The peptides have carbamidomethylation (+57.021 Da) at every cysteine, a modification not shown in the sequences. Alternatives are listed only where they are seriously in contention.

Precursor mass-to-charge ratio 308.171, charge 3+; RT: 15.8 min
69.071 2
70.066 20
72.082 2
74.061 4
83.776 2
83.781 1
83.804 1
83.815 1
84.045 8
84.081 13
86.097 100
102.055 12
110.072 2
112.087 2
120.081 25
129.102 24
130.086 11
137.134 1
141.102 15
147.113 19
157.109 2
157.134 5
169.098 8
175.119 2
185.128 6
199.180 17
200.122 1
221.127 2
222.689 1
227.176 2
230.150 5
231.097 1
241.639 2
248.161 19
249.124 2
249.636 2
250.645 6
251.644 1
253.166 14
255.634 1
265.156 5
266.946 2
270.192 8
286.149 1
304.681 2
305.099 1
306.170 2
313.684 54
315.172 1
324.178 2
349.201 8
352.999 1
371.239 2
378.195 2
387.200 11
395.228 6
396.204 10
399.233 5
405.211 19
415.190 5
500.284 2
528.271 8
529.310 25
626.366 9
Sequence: RLETFEK
Conf.: 0.90
Could also be: none in contention
Cleavages seen: 5 of 6
Protein match: Uncharacterized protein (PSYICH_LOCUS6178, A0A9P0CPB7)
Location: 66-72
Precursor neutral mass: 921.491 Da
Peak assignments: 74.06 = y1 2+, 84.05 = imm(E-H2O), 84.08 = imm(K-NH3), 86.10 = imm(L/I), 102.06 = imm(E), 112.09 = imm(R-NH3), 120.08 = imm(F), 129.10 = y1-H2O, 130.09 = y1-NH3, 147.11 = y1, 200.12 = b3 2+, 241.64 = b4-H2O 2+, 250.65 = b4 2+, 253.17 = b2-NH3, 270.19 = b2, 315.17 = b5-H2O 2+, 324.18 = b5 2+, 371.24 = a3, 399.23 = b3, 405.21 = y3-H2O, 500.28 = b4

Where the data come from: Species sampled: Psylliodes chrysocephalus. Sample conditions: material: whole body, adult females (pool of 4). Proteins were digested with trypsin. The spectra come from Q Exactive, and fragmentation was by HCD.